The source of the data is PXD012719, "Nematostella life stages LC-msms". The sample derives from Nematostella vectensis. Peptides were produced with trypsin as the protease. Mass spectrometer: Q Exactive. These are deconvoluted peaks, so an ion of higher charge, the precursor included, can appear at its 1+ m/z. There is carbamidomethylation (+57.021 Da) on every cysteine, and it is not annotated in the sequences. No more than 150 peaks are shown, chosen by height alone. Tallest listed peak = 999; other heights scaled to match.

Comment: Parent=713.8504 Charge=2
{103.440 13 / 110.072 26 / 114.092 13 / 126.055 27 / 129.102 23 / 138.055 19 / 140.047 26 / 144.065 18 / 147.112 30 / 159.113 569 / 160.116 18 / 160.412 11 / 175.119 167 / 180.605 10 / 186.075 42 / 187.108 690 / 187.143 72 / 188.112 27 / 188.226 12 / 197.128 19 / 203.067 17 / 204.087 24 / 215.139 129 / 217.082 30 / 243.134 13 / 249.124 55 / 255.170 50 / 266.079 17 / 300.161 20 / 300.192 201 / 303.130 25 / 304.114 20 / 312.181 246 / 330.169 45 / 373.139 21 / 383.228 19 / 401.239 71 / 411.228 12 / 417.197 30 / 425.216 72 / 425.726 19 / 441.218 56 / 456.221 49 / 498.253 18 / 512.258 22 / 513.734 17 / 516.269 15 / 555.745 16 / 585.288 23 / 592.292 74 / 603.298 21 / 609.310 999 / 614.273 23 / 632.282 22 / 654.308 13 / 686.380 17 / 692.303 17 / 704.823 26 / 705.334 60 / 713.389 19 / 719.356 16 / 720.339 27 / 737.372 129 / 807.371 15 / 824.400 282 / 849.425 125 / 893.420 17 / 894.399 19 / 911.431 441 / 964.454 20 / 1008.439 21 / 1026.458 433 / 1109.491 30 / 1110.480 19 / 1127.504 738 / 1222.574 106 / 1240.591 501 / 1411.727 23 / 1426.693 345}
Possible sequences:
1) SVLTDSSQPAEHR (99%)
PTMs: none
Formula: C58H95N19O23
Theoretical neutral mass: 1425.6848 Da
Mass error: +1.0 ppm
Bond coverage: 11 of 12
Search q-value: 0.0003
Neutral mass: 1425.686 Da
Order not fixed by the main ion series: S1-V2
Labelled peaks: 175.12: y1 +R | 312.18: y2 +H | 441.22: y3 +E | 512.26: y4 +A | 609.31: y5 +P | 737.37: y6 +Q | 824.40: y7 +S | 911.43: y8 +S | 456.22: y8^2 | 1026.46: y9 +D | 513.73: y9^2 | 1127.50: y10 +T | 1240.59: y11 +L | 187.11: b2 +SV | 300.19: b3 +L | 401.24: b4 +T | 516.27: b5 +D | 603.30: b6 +S | 719.36: y6-18 | 720.34: y6-17 | 807.37: y7-17 | 893.42: y8-18 | 894.40: y8-17 | 1109.49: y10-18 | 1110.48: y10-17 | 555.75: y10-17^2 | 1222.57: y11-18 | 383.23: b4-18 | 498.25: b5-18 | 585.29: b6-18 | 159.11: a2 | 705.33: p-17^2 | 1426.69: p | 187.14: int(LT-28) | 197.13: int(LT-18) | 203.07: int(DS) | 215.14: int(LT) | 217.08: int(TD) | 303.13: int(SSQ) | 304.11: int(TDS) | 330.17: int(LTD) | 417.20: int(LTDS) | 110.07: imm(H) | 160.12: a2 13C | 188.11: b2 13C